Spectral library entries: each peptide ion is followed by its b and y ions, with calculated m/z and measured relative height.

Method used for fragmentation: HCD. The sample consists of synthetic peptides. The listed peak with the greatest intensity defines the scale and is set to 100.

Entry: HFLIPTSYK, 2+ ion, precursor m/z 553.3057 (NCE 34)
147.113 38 y1+
285.135 74 b2+
310.176 22 y2+
397.208 20 y3+
398.219 32 b3+
480.253 3 b8++
498.256 6 y4+
511.303 38 b4+
595.309 100 y5+
708.393 20 y6+
709.403 7 b6+
796.435 4 b7+
821.477 32 y7+
968.545 25 y8+

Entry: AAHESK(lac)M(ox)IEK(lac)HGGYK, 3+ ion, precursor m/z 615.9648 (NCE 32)
143.081 24 b2+
147.113 49 y1+
280.140 10 b3+
367.198 8 y3+
409.183 14 b4+
422.187 26 b7++
424.219 17 y4+
502.264 28 y8++
543.250 18 b9++
561.278 25 y5+
575.782 100 y9++
696.331 15 b6+
761.394 23 y6+
850.391 9 b14++
852.406 20 y13++
890.437 17 y7+
956.451 4 b8+
1003.521 24 y8+
1085.493 11 b9+

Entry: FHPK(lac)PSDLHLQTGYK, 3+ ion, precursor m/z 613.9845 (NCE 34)
147.113 15 y1+
285.135 100 b2+
310.176 6 y2+
367.198 9 y3+
382.187 2 b3+
423.727 13 y7++
441.211 2 b7++
468.245 7 y4+
480.269 10 y8++
582.303 5 b4+
596.304 11 y5+
629.825 17 y11++
679.356 2 b5+
709.388 23 y6+
729.883 11 y12++
778.409 12 y13++
846.447 12 y7+
881.415 6 b7+
959.531 8 y8+
994.499 4 b8+
1074.558 4 y9+
1161.590 6 y10+
1258.643 76 y11+

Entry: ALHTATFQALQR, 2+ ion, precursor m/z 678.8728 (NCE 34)
175.119 23 y1+
185.128 3 b2+
303.178 3 y2+
322.187 37 b3+
416.262 3 y3+
423.235 10 b4+
435.727 1 b8++
487.299 7 y4+
494.272 3 b5+
586.812 22 y10++
595.320 3 b6+
615.357 9 y5+
643.354 2 y11++
762.426 16 y6+
863.473 42 y7+
870.447 3 b8+
934.510 69 y8+
941.484 1 b9+
1035.558 100 y9+
1172.617 10 y10+

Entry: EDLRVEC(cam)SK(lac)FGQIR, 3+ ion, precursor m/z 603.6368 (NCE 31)
175.119 41 y1+
208.634 2 y3++
245.077 3 b2+
288.203 19 y2+
310.679 1 y5++
358.161 31 b3+
410.737 2 y6++
416.262 9 y3+
454.253 7 y7++
473.283 87 y4+
514.262 6 b4+
613.330 1 b5+
620.352 100 y5+
648.324 2 y10++
742.373 12 b6+
817.896 5 b13++
820.468 14 y6+
907.500 18 y7+

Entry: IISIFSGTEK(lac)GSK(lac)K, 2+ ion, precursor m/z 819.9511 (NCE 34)
147.113 26 y1+
227.175 46 b2+
314.207 41 b3+
347.229 11 y2+
427.292 5 b4+
434.261 11 y3+
491.282 42 y4+
691.398 35 y5+
819.461 21 b8+
921.489 15 y7+
978.510 43 y8+
1065.542 80 y9+
1212.611 100 y10+
1325.695 11 y11+
1412.727 61 y12+
1525.811 7 y13+

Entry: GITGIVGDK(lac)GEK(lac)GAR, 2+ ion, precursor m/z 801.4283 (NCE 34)
175.119 92 y1+
272.160 66 b3+
303.178 33 y3+
329.182 27 b4+
442.266 46 b5+
503.294 31 y4+
689.358 100 y6+
889.474 8 y7+
1099.563 13 b11+
1299.679 16 b12+
1431.744 10 y13+